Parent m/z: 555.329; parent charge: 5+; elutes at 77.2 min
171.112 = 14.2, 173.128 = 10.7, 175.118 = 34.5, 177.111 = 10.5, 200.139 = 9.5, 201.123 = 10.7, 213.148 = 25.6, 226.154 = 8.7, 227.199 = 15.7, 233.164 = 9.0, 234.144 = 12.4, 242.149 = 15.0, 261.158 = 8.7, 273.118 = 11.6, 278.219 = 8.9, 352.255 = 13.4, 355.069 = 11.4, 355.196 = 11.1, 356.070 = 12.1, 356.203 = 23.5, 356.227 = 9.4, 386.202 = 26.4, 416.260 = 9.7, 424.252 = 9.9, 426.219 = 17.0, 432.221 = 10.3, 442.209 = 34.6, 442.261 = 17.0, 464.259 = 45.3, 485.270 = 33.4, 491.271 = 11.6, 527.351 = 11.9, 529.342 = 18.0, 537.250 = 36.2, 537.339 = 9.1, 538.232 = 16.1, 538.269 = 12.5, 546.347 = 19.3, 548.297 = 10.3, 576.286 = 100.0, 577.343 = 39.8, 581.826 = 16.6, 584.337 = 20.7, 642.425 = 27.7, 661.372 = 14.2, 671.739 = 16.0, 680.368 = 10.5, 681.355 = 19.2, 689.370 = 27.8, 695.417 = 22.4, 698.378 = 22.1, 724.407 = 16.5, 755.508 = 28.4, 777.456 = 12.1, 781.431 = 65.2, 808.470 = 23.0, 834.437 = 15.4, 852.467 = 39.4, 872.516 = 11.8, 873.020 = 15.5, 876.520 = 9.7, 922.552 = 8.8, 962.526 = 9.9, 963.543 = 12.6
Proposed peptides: {"RGAAYGIAGIVKGLGILSLKQLDIMSK": 0.90}
Modifications: none
Formula: C125H218N34O34S
Share of listed intensity explained: 30%
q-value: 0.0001
Protein match: Lethal (3) 80Fj, isoform A (l(3)80Fj, Q7PLL6)
Protein positions: 1353-1379
Organism: Drosophila melanogaster
Interpreted peaks:
m/z 234.14: y2
m/z 242.15: internal GIA
m/z 356.20: b4
m/z 356.23: internal KGLG
m/z 485.27: internal KQLD
m/z 576.29: b6
m/z 581.83: y10(2+)
m/z 661.37: a7
m/z 671.74: y19(3+)
m/z 689.37: b7
m/z 695.42: y20(3+)
m/z 808.47: y15(2+)
m/z 834.44: y7
m/z 872.52: y16(2+)
m/z 873.02: y16(2+) iso1
m/z 962.53: y8

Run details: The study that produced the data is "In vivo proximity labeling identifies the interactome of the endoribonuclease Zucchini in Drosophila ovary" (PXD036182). The sample was obtained from Drosophila melanogaster. Recorded for this sample: material: ovary; genotype: transgenic Zucchini-TurboID; treatment: bait: Zucchini-TurboID; extract: streptavidin-enriched biotinylated peptides. Proteins were digested with trypsin. Instrument used: Orbitrap Eclipse. Fragmentation used: HCD.